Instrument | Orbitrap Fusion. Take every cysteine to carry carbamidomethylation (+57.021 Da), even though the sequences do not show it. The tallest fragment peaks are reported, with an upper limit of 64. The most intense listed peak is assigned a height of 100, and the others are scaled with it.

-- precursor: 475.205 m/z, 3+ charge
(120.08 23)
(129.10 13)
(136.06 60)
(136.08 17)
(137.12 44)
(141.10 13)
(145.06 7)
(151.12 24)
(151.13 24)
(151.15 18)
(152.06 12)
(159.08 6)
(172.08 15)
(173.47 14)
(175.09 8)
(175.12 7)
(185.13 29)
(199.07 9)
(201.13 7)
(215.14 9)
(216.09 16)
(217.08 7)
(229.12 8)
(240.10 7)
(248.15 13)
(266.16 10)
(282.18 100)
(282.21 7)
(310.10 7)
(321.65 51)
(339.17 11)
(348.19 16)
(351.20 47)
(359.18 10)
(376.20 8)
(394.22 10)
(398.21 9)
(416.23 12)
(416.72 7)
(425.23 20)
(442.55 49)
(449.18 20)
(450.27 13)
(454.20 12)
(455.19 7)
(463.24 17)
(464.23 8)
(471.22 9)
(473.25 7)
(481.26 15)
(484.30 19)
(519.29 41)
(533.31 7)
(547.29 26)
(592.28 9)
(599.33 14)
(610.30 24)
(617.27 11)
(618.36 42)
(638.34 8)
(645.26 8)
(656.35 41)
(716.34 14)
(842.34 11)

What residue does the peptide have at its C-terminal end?
The residue is arginine (R).

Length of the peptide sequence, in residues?
Peptide length = 11 residues.

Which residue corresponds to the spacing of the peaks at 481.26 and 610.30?
gap=129.04; residue=glutamate (E); residue mass=129.04

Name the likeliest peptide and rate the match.
  K[+8.0142]EQSEVS[+79.9663]VS[+79.9663]PR[+10.0083] - 99%

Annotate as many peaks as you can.
282.18 y2 | 442.55 p-98^3 | 351.20 y3-98 | 185.13 y1 | 610.30 b5 | 449.18 y3 | 463.24 b4-18 | 216.09 y3-18^2 | 481.26 b4 | 716.34 y6-98 | 450.27 y4-98 | 248.15 b2-18 | 617.27 y5-98 | 394.22 b3 | 266.16 b2 | 592.28 b5-18 | 376.20 b3-18 | 464.23 b4-18 iso1